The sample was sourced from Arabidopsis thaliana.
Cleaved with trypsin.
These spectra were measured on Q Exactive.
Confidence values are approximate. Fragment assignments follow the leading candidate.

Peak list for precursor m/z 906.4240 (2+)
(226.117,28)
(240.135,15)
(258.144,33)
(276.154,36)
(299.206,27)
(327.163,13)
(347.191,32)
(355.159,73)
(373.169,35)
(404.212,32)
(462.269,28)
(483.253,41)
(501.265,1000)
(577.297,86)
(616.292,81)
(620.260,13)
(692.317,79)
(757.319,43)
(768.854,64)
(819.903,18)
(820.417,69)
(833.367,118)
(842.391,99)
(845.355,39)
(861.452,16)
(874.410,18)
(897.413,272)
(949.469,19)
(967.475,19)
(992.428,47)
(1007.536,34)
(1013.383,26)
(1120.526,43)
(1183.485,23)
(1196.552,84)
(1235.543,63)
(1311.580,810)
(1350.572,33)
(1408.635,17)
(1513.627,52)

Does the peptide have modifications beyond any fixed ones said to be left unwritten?
No modifications to list.

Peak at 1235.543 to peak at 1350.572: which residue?
Observed 115.029, residue mass 115.027, matched to aspartate (D).

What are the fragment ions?
276.15 (y2 +EK); 347.19 (y3 +A); 404.21 (y4 +G); 501.27 (y5 +P); 616.29 (y6 +D); 845.36 (y8 +ND); 992.43 (y9 +F); 1120.53 (y10 +K); 1235.54 (y11 +D); 1350.57 (y12 +D); 1513.63 (y13 +Y); 757.32 (y13++); 299.21 (b3 +KGI); 462.27 (b4 +Y); 577.30 (b5 +D); 692.32 (b6 +D); 820.42 (b7 +K); 967.48 (b8 +F); 1196.55 (b10 +ND); 1311.58 (b11 +D); 1408.64 (b12 +P); 768.85 (b14++ +GA); 833.37 (b15++ +E); 258.14 (y2-H2O); 483.25 (y5-H2O); 949.47 (b8-H2O); 897.41 (parent-H2O++); 226.12 (int PGA); 355.16 (int PGAE)

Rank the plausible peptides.
KGIYDDKFNDDPGAEK
Confidence in the match: confident, 99%

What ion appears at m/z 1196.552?
The identity of the m/z 1196.552 peak is b10: the first 10 residues (KGIYDDKFND), charge 1+.

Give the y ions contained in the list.
y2, y3, y4, y5, y6, y8, y9, y10, y11, y12 and y13.

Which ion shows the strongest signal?
m/z 501.265 is identified as y5, representing the last 5 residues (PGAEK), charge 1+.

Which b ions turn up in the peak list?
b3, b4, b5, b6, b7, b8, b10, b11, b12, b14 and b15.